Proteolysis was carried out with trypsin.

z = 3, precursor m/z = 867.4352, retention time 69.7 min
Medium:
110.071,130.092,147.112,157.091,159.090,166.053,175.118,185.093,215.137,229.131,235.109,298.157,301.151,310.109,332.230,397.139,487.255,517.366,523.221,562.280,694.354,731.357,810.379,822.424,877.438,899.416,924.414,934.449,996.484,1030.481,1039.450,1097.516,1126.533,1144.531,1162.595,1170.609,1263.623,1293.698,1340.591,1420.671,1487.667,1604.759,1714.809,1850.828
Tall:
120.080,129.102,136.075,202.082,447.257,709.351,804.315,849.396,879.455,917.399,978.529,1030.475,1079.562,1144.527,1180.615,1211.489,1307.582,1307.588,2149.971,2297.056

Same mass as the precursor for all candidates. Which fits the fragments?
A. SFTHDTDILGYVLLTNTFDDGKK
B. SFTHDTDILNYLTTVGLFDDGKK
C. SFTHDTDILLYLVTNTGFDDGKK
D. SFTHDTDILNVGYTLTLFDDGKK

Option B: SFTHDTDILNYLTTVGLFDDGKK.

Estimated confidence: 0.99
Fragment annotation: y1 = 147.11, y3 = 332.23, y4 = 447.26, y5 = 562.28, y6 = 709.35, y7 = 822.42, y8 = 879.46, y9 = 978.53, y10 = 1079.56, y11 = 1180.62, y12 = 1293.70, b2 = 235.11, b7 = 804.32, b8 = 917.40, b9 = 1030.48, b10 = 1144.53, b11 = 1307.59, b12 = 1420.67, y1-18 = 129.10, y11-18 = 1162.60, b14-18 = 1604.76, int(LT) = 215.14, int(DGK) = 301.15, immonium H = 110.07, immonium F = 120.08, immonium Y = 136.08